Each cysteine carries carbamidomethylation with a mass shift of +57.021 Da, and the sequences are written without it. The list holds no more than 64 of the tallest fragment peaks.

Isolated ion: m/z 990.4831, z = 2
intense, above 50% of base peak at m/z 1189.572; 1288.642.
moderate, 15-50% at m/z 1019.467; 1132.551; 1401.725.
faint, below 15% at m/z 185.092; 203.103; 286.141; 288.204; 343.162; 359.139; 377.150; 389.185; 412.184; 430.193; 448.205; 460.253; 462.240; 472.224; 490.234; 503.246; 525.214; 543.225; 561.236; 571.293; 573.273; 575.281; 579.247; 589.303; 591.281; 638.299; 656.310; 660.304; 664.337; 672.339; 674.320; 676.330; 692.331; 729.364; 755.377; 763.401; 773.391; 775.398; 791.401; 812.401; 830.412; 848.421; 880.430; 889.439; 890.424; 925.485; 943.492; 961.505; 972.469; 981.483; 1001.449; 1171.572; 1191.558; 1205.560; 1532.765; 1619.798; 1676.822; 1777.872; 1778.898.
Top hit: TTTGSMIVGLEDVTDGDIR - 99%
Monoisotopic mass: 1978.9517 Da; Mass error: -0.0 ppm; Backbone bonds with an ion: 15 of 18; Organism: Ferrimicrobium acidiphilum; Measured neutral mass: 1978.952 Da
Fragment ions: 288.20: y2, 460.25: y4, 575.28: y5, 676.33: y6, 775.40: y7, 890.42: y8, 1019.47: y9, 1132.55: y10, 1189.57: y11, 1288.64: y12, 1401.73: y13, 1532.77: y14, 1619.80: y15, 1676.82: y16, 1777.87: y17, 889.44: y17++, 203.10: b2, 448.21: b5, 579.25: b6, 692.33: b7, 791.40: b8, 848.42: b9, 961.51: b10, 1001.45: y9-H2O, 1171.57: y11-H2O, 880.43: y17-H2O++, 185.09: b2-H2O, 286.14: b3-H2O, 343.16: b4-H2O, 430.19: b5-H2O, 561.24: b6-H2O, 674.32: b7-H2O, 773.39: b8-H2O, 830.41: b9-H2O, 943.49: b10-H2O, 664.34: a7, 763.40: a8, 981.48: precursor-H2O++, 377.15: int TGSM, 389.19: int GSMI

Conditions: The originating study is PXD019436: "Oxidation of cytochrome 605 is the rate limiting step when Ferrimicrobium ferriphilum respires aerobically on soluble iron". This one is from Ferrimicrobium acidiphilum DSM 19497. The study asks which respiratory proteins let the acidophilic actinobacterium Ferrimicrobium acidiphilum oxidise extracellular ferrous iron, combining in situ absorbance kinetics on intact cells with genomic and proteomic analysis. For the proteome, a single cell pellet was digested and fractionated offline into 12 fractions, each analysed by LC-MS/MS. Conditions of this sample: strain: DSM 19497; material: cells. The digest was prepared with trypsin. Acquisition details: instrument Orbitrap Fusion, fragmentation HCD.